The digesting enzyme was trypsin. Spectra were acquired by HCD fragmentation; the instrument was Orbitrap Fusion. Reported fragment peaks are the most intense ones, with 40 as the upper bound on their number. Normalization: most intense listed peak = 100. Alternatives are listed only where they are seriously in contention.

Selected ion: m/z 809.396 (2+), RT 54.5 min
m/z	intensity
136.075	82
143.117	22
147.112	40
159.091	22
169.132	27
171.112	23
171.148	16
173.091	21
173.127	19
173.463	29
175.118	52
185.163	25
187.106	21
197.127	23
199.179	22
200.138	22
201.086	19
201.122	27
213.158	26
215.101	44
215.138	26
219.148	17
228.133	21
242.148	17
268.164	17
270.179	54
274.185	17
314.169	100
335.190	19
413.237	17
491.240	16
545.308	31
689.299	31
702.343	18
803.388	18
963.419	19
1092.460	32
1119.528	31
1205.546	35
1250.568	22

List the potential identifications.
VDVVLEC(+57.02)TGFYTSK, 99%

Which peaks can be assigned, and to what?
136.075 (imm Y), 147.112 (y1), 187.106 (a2), 215.101 (b2), 314.169 (b3), 335.190 (y3), 413.237 (b4), 702.343 (y6), 803.388 (y7), 963.419 (y8), 1092.460 (y9), 1205.546 (y10)

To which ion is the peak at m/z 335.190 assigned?
At m/z 335.190 the ion is y3, which denotes the last 3 residues (TSK), charge 1+.

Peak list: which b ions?
b2, b3 and b4.

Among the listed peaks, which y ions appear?
y1, y3, y6, y7, y8, y9 and y10.